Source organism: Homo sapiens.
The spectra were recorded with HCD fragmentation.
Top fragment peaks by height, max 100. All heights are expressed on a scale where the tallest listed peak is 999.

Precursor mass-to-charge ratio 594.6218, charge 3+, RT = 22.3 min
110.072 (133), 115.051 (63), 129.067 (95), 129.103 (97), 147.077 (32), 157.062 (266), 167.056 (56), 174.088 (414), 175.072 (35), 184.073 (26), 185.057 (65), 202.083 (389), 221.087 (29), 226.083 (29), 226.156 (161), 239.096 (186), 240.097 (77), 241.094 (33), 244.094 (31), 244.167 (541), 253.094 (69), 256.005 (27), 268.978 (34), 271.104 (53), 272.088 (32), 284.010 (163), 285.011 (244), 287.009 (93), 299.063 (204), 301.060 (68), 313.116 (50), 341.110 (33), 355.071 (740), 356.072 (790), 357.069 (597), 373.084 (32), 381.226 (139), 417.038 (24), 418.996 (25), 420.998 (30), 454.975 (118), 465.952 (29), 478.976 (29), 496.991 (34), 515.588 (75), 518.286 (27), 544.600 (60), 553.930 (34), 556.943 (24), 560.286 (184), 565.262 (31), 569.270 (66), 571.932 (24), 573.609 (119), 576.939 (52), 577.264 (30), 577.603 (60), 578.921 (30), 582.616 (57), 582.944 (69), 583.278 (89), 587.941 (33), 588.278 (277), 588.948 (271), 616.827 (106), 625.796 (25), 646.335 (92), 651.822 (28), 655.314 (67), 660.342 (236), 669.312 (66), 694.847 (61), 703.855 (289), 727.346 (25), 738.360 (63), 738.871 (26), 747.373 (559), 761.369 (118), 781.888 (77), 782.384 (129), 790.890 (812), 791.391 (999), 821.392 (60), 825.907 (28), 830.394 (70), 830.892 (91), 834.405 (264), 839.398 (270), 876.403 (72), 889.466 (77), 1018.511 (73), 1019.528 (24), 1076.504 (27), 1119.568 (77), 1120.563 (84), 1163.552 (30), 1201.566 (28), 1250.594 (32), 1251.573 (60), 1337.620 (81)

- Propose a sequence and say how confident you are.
  NSSSSSLTEKDQHHPK
How sure: firm

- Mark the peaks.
  Imm-H 110.072
y1-H2O 129.103
SS-CO internal 147.077
SS-H2O internal 157.062
a2 174.088
SS internal 175.072
b2-H2O 184.073
b2-NH3 185.057
b2 202.083
y2-H2O 226.156
DQ internal 244.094
y2 244.167
b3-H2O 271.104
b3-NH3 272.088
y3 381.226
y4 518.286
y9 2+ 560.286
parent-NH3 3+ 588.948
y10 2+ 616.827
y11-NH3 2+ 651.822
y11 2+ 660.342
y12-H2O 2+ 694.847
y12 2+ 703.855
y13 2+ 747.373
y6 761.369
y14-H2O 2+ 781.888
y14-NH3 2+ 782.384
y14 2+ 790.890
y14 2+ 13C 791.391
y15 2+ 834.405
y7 889.466
y8 1018.511
y9 1119.568
y9 13C 1120.563

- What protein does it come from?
  Protein FAM76B (FAM76B, Q5HYJ3), residues 155 to 170.

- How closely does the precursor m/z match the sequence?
  Calculated m/z: 594.6186; error: +5.4 ppm.

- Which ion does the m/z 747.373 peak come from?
  At m/z 747.373 the ion is y13 2+, which denotes the last 13 residues (SSSLTEKDQHHPK), charge 2+.

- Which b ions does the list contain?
  b2.